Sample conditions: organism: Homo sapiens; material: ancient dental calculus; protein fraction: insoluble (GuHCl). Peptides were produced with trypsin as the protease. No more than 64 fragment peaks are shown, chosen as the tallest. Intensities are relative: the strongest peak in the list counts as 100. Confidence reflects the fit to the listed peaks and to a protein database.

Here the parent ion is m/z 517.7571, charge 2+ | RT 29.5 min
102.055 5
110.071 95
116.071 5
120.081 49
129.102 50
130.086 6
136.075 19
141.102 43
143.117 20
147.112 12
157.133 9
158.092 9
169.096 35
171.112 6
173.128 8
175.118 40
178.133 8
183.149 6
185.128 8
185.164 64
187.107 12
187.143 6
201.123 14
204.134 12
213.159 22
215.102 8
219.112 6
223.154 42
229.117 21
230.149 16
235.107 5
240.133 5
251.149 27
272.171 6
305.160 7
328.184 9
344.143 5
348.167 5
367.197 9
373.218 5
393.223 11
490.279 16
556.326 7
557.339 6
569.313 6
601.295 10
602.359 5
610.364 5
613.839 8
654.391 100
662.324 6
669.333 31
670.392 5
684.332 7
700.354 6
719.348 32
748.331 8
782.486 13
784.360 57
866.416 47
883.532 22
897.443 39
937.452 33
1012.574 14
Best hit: HLDFEAFR
Probability correct: 98%
Also possible: n/a
Elemental formula: C48H67N13O13 | Intensity explained: 34% | Bonds covered: 5 of 7 | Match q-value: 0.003
Matched peaks:
102.055 5 E immonium
110.071 95 H immonium
116.071 5 ?
120.081 49 F immonium
129.102 50 ?
130.086 6 ?
136.075 19 ?
141.102 43 ?
143.117 20 ?
147.112 12 ?
157.133 9 ?
158.092 9 y1-NH3
169.096 35 ?
171.112 6 ?
173.128 8 ?
175.118 40 y1
178.133 8 ?
183.149 6 ?
185.128 8 ?
185.164 64 ?
187.107 12 ?
187.143 6 ?
201.123 14 ?
204.134 12 ?
213.159 22 ?
215.102 8 ?
219.112 6 ?
223.154 42 a2
229.117 21 ?
230.149 16 ?
235.107 5 ?
240.133 5 ?
251.149 27 b2
272.171 6 ?
305.160 7 y2-NH3
328.184 9 ?
344.143 5 ?
348.167 5 b3-H2O
367.197 9 ?
373.218 5 ?
393.223 11 y3
490.279 16 ?
556.326 7 ?
557.339 6 ?
569.313 6 ?
601.295 10 ?
602.359 5 ?
610.364 5 ?
613.839 8 ?
654.391 100 ?
662.324 6 ?
669.333 31 y5
670.392 5 ?
684.332 7 ?
700.354 6 ?
719.348 32 ?
748.331 8 ?
782.486 13 ?
784.360 57 y6
866.416 47 ?
883.532 22 ?
897.443 39 y7
937.452 33 ?
1012.574 14 ?